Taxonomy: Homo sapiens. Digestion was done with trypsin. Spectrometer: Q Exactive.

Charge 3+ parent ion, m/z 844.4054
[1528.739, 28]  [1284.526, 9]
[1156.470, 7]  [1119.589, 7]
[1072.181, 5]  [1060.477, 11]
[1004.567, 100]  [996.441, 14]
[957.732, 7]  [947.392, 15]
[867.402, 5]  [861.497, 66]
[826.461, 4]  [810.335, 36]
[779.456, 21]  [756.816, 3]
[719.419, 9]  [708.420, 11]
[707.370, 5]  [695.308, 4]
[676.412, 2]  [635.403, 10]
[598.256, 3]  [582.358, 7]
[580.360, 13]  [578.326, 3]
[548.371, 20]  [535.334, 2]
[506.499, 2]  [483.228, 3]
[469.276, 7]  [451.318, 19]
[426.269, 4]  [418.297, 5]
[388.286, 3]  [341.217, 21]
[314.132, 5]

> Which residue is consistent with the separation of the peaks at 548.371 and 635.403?
The difference is 87.032, which corresponds to serine (S), residue mass 87.032.

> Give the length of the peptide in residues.
The peptide is 16 residues long.

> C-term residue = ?
K (lysine).

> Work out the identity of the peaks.
y1 at 451.318 | y2 at 548.371 | y3 at 635.403 | y5 at 861.497 | b1 at 418.297 | b2 at 578.326 | b3 at 707.370 | b4 at 867.402 | b5 at 996.441 | b6 at 1156.470 | b7 at 1284.526 | internal PES at 314.132

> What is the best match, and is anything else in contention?
[TMTpro]-IC[Carbamidomethyl]EC[Carbamidomethyl]EC[Carbamidomethyl]QSEGIPESPK[TMTpro]
How sure: 0.99